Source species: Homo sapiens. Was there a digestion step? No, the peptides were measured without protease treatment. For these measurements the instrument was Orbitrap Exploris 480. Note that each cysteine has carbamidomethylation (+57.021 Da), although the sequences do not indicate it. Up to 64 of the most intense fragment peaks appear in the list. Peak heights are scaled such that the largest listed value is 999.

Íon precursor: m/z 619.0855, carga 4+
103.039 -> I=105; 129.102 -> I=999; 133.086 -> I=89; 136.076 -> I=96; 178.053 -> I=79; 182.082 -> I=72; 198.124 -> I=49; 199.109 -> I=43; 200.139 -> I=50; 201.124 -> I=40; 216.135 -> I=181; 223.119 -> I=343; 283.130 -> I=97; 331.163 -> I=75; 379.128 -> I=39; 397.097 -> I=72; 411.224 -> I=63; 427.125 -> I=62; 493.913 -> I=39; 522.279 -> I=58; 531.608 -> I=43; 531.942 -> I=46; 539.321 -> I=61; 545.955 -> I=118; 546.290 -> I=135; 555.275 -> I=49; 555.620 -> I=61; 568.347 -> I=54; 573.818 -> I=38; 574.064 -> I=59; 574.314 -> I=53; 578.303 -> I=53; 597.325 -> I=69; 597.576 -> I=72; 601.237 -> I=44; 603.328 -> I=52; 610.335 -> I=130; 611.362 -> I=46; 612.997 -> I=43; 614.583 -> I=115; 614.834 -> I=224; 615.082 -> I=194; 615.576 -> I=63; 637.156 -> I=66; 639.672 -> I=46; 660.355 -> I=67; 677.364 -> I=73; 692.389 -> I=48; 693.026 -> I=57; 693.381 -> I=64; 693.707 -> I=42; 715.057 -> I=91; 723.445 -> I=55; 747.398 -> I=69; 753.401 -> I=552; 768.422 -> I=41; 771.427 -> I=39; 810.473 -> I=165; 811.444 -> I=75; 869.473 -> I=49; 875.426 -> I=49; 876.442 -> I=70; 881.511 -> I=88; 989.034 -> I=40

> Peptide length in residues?
The peptide is 21 residues long.

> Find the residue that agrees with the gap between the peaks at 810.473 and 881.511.
It works out to 71.038, which fits alanine (A) (residue mass 71.037).

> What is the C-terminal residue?
The residue is tyrosine (Y).

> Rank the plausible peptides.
{"SKDLLFRDDTKCLASIAKKTY": "firm, 99%"}

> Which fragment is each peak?
136.08: imm Y
182.08: y1+
198.12: b2-H2O+
199.11: b2-NH3+
216.14: b2+
283.13: y2+
331.16: b3+
411.22: y3+
493.91: b12+++
531.61: b13+++
531.94: b13+++ iso1
539.32: y4+
597.33: y20++++
597.58: y20++++ iso1
614.58: precursor-H2O++++
614.83: precursor-NH3++++
615.08: precursor-NH3++++ iso1
639.67: y16+++
660.36: b11++
677.36: y17+++
692.39: y12++
715.06: y18+++
723.45: y6+
753.40: y19+++
810.47: y7+
881.51: y8+